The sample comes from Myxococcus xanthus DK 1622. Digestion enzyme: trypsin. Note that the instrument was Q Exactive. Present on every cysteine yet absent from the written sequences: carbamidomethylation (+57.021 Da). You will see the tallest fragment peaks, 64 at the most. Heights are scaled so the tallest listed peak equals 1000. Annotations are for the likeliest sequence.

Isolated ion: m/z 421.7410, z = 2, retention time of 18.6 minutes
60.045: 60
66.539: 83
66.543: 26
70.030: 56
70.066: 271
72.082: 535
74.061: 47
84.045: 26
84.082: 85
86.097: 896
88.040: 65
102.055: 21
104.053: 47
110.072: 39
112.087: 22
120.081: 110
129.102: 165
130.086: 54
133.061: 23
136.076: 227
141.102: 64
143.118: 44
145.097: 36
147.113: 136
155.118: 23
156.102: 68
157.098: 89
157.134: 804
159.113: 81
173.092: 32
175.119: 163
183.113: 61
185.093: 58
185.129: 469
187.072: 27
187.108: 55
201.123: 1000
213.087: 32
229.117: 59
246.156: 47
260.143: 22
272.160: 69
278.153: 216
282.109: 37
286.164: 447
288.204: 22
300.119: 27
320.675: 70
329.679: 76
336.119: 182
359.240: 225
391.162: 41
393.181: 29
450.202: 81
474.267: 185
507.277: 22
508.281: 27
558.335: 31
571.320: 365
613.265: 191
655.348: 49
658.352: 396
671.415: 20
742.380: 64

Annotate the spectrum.
175.119 is y1 | 246.156 is y2 | 359.240 is y3 | 474.267 is y4 | 571.320 is y5 | 286.164 is y5++ | 658.352 is y6 | 329.679 is y6++ | 185.129 is b2 | 272.160 is b3 | 320.675 is y6-H2O++ | 157.134 is a2 | 157.098 is int SP-CO | 183.113 is int LS-H2O | 185.093 is int SP | 201.123 is int LS | 213.087 is int PD | 229.117 is int DL | 282.109 is int SPD-H2O | 300.119 is int SPD | 60.045 is Imm-S | 70.066 is Imm-P | 86.097 is Imm-L/I | 88.040 is Imm-D | 112.087 is Imm-R-NH3

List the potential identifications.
{"ALSPDLAR": "very strong"}

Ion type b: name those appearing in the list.
b2 and b3.

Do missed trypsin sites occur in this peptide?
Missed sites: 0.

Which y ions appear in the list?
y1, y2, y3, y4, y5 and y6.

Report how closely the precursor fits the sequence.
Using the theoretical m/z of 421.7402, one obtains an error of +2.0 ppm.